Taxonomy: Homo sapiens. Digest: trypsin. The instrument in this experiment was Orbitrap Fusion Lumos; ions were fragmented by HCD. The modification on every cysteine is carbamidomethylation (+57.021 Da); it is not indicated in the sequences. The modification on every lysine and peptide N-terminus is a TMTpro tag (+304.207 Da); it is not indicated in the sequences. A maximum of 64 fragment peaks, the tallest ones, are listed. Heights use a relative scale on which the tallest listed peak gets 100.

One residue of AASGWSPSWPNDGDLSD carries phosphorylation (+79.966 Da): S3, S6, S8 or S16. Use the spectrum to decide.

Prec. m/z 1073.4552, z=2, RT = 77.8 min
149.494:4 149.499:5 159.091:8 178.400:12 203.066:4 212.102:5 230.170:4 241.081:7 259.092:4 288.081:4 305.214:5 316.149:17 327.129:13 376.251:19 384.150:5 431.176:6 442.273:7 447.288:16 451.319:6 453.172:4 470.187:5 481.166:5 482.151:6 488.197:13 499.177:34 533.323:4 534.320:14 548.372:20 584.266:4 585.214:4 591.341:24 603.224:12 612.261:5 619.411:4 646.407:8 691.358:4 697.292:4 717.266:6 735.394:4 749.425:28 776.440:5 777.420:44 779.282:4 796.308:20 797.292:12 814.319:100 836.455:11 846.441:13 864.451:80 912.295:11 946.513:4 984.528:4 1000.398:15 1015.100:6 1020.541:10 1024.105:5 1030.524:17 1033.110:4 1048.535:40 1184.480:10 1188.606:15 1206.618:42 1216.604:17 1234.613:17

Evidence: y8 at 912.295, b8 at 1048.535 and b9 at 1234.613. Fits S16. Does not fit S8. A modification at S16 accounts for b6 at 864.451, b8 at 1048.535 and b9 at 1234.613, whereas one at S6 does not. The fragment evidence, b5 at 777.420, b6 at 864.451 and b8 at 1048.535, agrees with S16 but not with S3. AASGWSPSWPNDGDLS(+79.97)D, with S16 as the site.

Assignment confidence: 0.99
Fragment matches: y8 = 912.295; b1 = 376.251; b2 = 447.288; b3 = 534.320; b4 = 591.341; b5 = 777.420; b6 = 864.451; b8 = 1048.535; b9 = 1234.613; y2-98 = 203.066; y3-98 = 316.149; y4-98 = 431.176; y5-98 = 488.197; y6-98 = 603.224; y7-98 = 717.266; y8-98 = 814.319; y9-98 = 1000.398; y11-98 = 1184.480; b6-18 = 846.441; b8-18 = 1030.524; b9-18 = 1216.604; a5 = 749.425; a6 = 836.455; a8 = 1020.541; a9 = 1206.618; internal PN = 212.102; internal DGD = 288.081; internal PND = 327.129; internal PNDG = 384.150; internal PNDGD = 499.177; internal PNDGDL = 612.261; internal PSWPND = 697.292; immonium W = 159.091; intact tag = 305.214